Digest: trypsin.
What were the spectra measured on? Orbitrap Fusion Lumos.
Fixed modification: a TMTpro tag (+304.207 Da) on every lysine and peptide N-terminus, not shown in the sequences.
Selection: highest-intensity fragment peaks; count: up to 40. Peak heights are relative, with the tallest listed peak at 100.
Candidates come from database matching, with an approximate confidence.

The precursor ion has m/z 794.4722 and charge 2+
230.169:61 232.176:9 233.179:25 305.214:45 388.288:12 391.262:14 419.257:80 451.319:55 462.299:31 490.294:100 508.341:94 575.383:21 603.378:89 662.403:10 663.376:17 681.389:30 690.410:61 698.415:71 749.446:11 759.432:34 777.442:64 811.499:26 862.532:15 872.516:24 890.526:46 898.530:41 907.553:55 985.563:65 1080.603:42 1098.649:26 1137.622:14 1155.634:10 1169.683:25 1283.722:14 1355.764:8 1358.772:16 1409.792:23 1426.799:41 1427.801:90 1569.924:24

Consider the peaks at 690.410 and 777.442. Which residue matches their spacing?
Taking the difference yields 87.032, in agreement with serine (S), residue mass 87.032.

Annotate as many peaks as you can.
y1 at 451.319, y2 at 508.341, y3 at 698.415, y4 at 811.499, y5 at 898.530, y6 at 985.563, y7 at 1098.649, y8 at 1169.683, b1 at 419.257, b2 at 490.294, b3 at 603.378, b4 at 690.410, b5 at 777.442, b6 at 890.526, b7 at 1080.603, b8 at 1137.622, y3-NH3 at 681.389, b5-H2O at 759.432, b6-H2O at 872.516, a1 at 391.262, a2 at 462.299, a3 at 575.383, a5 at 749.446, a6 at 862.532, whole tag at 305.214

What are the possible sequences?
NALSSLW[+3.9949]GK
Probability: 0.90

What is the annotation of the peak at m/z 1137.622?
The annotation at m/z 1137.622 is b8, which stands for the first 8 residues (NALSSLWG), charge 1+.

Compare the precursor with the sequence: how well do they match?
Theory gives m/z 794.4711; the error is then +1.3 ppm.